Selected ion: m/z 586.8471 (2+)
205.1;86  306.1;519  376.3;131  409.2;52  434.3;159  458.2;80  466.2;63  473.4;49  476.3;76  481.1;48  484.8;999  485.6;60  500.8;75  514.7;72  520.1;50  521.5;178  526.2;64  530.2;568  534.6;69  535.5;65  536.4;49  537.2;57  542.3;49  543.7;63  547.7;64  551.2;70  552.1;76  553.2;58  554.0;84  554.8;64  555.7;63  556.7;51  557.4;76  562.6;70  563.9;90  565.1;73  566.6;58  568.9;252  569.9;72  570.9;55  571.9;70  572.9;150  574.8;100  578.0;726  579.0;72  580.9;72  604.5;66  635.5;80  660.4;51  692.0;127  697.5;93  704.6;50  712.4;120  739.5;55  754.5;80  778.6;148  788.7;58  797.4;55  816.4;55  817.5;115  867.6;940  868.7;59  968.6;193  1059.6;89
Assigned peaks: 205.1 [y1] | 306.1 [y2] | 476.3 [y4] | 660.4 [y6] | 697.5 [b5] | 754.5 [b6] | 867.6 [b7] | 968.6 [b8] | 458.2 [y4-18] | 739.5 [y7-18] | 578.0 [prec-18^2] | 868.7 [b7 isotope]
Best hit: [TMT6plex]-VSPALGITW
Conf.: firm
PTMs: a TMT 6/10/11-plex tag on the N-terminus
Calculated mass: 1171.6804 Da
Intensity explained: 34%
Bonds covered: 5 of 8
From protein: DNA repair protein XRCC3 (XRCC3, O43542)
Position in protein: 280-288
Species: Homo sapiens
Peptide ends: one end was not made by the enzyme
Stretches of unproven order: V1-P3, A4-L5

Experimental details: Origin (species): Homo sapiens. Sample details: fraction: 17. The proteins had been digested by trypsin. MS/MS on Orbitrap Fusion Lumos, fragmentation by CID. Low-resolution MS/MS; allow 0.5 m/z on fragment masses.